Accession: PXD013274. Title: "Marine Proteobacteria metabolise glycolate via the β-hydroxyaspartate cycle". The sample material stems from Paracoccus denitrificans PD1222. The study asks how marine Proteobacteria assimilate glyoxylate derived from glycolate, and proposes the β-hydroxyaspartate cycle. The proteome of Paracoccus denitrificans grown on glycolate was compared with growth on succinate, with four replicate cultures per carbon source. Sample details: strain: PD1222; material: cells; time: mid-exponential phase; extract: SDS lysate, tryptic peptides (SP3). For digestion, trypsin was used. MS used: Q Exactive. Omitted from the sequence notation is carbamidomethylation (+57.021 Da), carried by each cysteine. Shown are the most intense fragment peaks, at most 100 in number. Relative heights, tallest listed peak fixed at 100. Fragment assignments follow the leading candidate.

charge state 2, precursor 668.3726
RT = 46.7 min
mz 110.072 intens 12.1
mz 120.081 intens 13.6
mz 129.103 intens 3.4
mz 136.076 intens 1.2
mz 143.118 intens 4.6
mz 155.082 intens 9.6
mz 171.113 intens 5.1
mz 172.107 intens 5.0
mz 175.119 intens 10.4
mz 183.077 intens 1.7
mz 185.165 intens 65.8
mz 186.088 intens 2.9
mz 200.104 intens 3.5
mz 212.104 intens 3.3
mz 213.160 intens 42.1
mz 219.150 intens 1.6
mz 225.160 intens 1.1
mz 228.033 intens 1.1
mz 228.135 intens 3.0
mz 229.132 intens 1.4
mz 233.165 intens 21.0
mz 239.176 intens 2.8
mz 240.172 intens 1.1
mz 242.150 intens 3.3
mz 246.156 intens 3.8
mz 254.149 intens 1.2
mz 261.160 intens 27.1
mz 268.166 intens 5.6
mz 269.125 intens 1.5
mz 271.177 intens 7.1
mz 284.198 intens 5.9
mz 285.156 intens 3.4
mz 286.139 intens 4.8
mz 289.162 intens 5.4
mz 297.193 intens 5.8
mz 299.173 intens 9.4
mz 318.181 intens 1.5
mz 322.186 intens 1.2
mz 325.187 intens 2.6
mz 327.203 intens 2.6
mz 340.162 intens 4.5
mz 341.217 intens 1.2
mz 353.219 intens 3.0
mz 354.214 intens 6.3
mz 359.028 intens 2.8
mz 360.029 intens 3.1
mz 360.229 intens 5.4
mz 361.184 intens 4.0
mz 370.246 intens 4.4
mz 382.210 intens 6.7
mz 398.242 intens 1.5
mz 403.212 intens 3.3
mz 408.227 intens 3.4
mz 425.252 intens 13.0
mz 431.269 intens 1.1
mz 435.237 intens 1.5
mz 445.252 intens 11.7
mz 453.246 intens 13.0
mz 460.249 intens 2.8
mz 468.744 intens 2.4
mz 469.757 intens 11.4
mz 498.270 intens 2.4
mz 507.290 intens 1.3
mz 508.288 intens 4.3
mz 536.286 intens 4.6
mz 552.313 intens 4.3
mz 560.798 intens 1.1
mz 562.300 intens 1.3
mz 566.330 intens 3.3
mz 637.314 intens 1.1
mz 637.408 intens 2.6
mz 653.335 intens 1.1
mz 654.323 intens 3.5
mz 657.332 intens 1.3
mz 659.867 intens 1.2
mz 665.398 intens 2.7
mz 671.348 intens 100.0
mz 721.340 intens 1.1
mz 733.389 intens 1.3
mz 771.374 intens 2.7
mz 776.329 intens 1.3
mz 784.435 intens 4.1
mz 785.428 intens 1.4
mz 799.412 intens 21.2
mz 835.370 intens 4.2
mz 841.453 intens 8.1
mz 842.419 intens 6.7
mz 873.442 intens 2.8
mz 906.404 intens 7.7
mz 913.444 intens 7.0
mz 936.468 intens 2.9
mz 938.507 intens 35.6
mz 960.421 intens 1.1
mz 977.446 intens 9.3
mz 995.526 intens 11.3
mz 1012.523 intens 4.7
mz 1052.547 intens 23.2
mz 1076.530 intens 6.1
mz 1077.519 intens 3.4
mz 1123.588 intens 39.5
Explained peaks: 175.119 = y1; 289.162 = y2; 445.252 = y4; 671.348 = y6; 784.435 = y7; 841.453 = y8; 938.507 = y9; 469.757 = y9++; 995.526 = y10; 498.270 = y10++; 1052.547 = y11; 1123.588 = y12; 562.300 = y12++; 213.160 = b2; 284.198 = b3; 341.217 = b4; 398.242 = b5; 552.313 = b7; 665.398 = b8; 653.335 = y6-H2O; 654.323 = y6-NH3; 185.165 = a2; 370.246 = a5; 637.408 = a8; 659.867 = parent-NH3++; 143.118 = int. VA-CO; 155.082 = int. GP; 171.113 = int. VA; 186.088 = int. AGG; 212.104 = int. GGP; 228.135 = int. VAG; 268.166 = int. PGL; 269.125 = int. GGPG; 285.156 = int. VAGG; 286.139 = int. EGV; 325.187 = int. GPGL
Peptide: LVAGGPGLPEGVNR (0.99)
Mods: none; Precursor error: -0.0 ppm; Intensity explained: 59%; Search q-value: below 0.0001; Taxon: Paracoccus denitrificans; Residues the ladder does not order: L1-V2, P9-E10, G11-V12
Probably co-isolated: LFVAANNM(ox)VGER, 2+, precursor 668.84. Ions: 261.160 = b2; 360.229 = b3; 361.184 = y3; 431.269 = b4; 460.249 = y4; 835.370 = y7; 977.446 = y9